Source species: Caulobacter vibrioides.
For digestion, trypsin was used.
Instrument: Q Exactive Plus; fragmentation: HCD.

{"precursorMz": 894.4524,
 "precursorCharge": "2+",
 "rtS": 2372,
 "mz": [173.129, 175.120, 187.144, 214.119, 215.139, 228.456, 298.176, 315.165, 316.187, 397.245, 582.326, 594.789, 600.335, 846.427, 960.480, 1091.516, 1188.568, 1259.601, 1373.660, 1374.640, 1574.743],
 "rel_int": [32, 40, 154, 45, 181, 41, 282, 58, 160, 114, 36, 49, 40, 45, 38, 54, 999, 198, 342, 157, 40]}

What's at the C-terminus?
Arginine, written R.

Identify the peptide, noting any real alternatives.
TLTVNAPMNSEELVNR
Certainty: high, 99%

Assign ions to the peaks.
1188.568 y10, 1373.660 y12, 298.176 b3-H2O, 1259.601 y11, 215.139 b2, 316.187 b3, 187.144 a2, 397.245 b4-H2O, 315.165 TVN internal, 1091.516 y9, 594.789 y10++, 214.119 VN internal, 846.427 y7, 175.120 y1, 600.335 b6, 960.480 y8, 582.326 b6-H2O

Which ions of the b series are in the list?
b2, b3 and b6.

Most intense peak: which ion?
mz=1188.568; ion=y10; description=the last 10 residues (PMNSEELVNR), charge 1+

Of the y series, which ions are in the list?
y1, y7, y8, y9, y10, y11 and y12.